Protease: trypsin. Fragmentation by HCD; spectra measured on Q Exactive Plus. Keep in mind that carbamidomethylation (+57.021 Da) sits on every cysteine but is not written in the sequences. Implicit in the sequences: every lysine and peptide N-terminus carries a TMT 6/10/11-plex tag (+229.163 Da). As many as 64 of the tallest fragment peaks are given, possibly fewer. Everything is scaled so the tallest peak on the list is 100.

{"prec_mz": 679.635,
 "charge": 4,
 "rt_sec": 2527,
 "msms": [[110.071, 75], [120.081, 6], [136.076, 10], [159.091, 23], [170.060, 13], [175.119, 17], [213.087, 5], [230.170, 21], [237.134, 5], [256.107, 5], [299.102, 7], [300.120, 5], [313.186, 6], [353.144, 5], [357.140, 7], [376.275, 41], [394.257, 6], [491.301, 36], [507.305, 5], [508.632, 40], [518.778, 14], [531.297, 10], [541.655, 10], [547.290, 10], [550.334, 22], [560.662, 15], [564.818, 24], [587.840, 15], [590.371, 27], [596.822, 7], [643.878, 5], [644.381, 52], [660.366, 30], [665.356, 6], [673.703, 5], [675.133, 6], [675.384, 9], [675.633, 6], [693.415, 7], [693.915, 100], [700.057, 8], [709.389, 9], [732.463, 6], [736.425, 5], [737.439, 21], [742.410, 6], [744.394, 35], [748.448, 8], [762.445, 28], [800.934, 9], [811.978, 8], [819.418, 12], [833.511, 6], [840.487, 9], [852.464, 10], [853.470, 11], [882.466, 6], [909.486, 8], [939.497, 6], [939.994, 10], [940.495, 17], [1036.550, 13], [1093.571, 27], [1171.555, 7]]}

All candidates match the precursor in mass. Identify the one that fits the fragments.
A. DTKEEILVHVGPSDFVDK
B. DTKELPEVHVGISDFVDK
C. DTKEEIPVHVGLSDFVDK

Choice A (DTKEEILVHVGPSDFVDK). How many b and y ions does each candidate match? 25 for A, 9 for B and 11 for C.

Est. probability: 99%
Peak assignments:
- immonium H, 110.071
- immonium F, 120.081
- cleaved tag, 230.170
- internal VH, 237.134
- internal PSD, 300.120
- internal GPSD, 357.140
- y1, 376.275
- y2, 491.301
- b9³⁺, 508.632
- y7²⁺, 518.778
- b5²⁺, 531.297
- b10³⁺, 541.655
- y8²⁺, 547.290
- b11³⁺, 560.662
- b6²⁺, 587.840
- y3, 590.371
- y9²⁺, 596.822
- b7²⁺, 644.381
- b14³⁺, 660.366
- y10²⁺, 665.356
- precursor-H2O⁴⁺, 675.133
- precursor-NH3⁴⁺, 675.384
- precursor-NH3⁴⁺ iso1, 675.633
- b8²⁺, 693.915
- b15³⁺, 709.389
- y4, 737.439
- b16³⁺, 742.410
- b9²⁺, 762.445
- b10²⁺, 811.978
- b11²⁺, 840.487
- y5, 852.464
- y5 iso1, 853.470
- y6, 939.497
- y7, 1036.550
- y8, 1093.571